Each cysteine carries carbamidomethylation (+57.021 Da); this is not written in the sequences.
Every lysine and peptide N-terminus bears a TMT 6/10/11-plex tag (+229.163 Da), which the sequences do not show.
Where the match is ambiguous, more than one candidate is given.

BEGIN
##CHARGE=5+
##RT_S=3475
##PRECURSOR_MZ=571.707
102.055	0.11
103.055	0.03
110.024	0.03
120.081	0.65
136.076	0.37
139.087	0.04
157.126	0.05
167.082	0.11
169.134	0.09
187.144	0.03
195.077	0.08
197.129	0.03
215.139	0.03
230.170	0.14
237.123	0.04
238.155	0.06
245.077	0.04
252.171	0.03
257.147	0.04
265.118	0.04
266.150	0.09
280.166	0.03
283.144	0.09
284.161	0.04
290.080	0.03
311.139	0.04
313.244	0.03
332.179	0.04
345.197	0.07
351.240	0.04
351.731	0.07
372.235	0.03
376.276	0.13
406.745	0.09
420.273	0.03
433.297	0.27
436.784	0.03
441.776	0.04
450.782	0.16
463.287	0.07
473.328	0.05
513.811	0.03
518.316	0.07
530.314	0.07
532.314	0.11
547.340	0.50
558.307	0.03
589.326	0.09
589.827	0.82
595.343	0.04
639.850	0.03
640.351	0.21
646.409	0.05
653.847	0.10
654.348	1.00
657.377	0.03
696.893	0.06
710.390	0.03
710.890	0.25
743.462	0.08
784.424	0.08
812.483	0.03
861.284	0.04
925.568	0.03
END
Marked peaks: 376.276 y1; 433.297 y2; 547.340 y3; 646.409 y4; 743.462 y5; 372.235 y5^2+; 345.197 b1; 351.731 b2^2+; 450.782 b4^2+; 532.314 b5^2+; 589.827 b6^2+; 654.348 b7^2+; 710.890 b8^2+; 784.424 b9^2+; 530.314 y3-NH3; 812.483 y6-H3PO4; 406.745 y6-H3PO4^2+; 925.568 y7-H3PO4; 463.287 y7-H3PO4^2+; 513.811 y8-H3PO4^2+; 595.343 y9-H3PO4^2+; 441.776 b4-H2O^2+; 169.134 PV-CO internal; 187.144 TL-CO internal; 197.129 PV internal; 215.139 TL internal; 237.123 TY-CO internal; 245.077 DE internal; 265.118 TY internal; 283.144 FY-CO internal; 311.139 FY internal; 102.055 immonium E; 120.081 immonium F; 136.076 immonium Y; 230.170 cleaved tag
Plausible peptides: {"DKPTYDEIFYTLS(ph)PVNGK": 0.99}
Modifications: phosphorylation on S13 | Chemical formula: C120[13C]12H204N24[15N]3O40P | Calculated monoisotopic mass: 2853.4810 Da | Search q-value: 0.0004 | Measured neutral mass: 2853.499 Da | Order not shown by the fragments: P3-T4, Y10-S13

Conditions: Species of origin: Mus musculus. Sample conditions: method: TMT labelled, phosphopeptide enrichment, LC-MS/MS. The protein sample was treated with trypsin for digestion. Spectra were acquired by HCD fragmentation.